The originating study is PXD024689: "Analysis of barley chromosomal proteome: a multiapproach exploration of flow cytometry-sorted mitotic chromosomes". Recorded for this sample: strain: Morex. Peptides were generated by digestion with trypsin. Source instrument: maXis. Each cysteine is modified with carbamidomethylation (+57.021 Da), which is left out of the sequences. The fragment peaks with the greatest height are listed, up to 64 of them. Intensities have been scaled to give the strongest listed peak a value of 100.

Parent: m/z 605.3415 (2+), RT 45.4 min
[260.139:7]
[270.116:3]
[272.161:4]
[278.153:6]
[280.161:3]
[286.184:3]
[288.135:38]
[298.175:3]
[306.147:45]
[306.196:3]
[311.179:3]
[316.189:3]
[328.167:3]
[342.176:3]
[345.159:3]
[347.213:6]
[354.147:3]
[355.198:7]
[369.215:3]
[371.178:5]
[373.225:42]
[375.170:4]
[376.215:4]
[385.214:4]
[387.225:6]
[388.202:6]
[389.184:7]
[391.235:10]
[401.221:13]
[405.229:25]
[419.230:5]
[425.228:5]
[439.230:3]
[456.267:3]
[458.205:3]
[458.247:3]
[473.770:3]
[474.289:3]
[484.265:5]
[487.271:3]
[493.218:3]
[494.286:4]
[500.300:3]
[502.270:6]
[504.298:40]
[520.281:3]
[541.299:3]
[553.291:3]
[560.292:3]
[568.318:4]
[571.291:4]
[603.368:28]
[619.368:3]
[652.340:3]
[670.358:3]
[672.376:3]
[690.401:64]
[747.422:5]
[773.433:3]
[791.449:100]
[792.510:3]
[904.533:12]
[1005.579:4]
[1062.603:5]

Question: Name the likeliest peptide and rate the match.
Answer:
* FGTITSVVVMR (prob. 99%)

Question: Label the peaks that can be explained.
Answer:
272.16 internal GTI
278.15 a3
288.14 b3-18
298.18 internal TIT-18
306.15 b3
316.19 internal TIT
387.23 y7-18^2+
388.20 y3-17
391.24 a4
401.22 b4-18
405.23 y3
419.23 b4
487.27 y4-17
494.29 y9-18^2+
502.27 b5-18
504.30 y4
520.28 b5
603.37 y5
690.40 y6
773.43 y7-18
791.45 y7
904.53 y8
1005.58 y9
1062.60 y10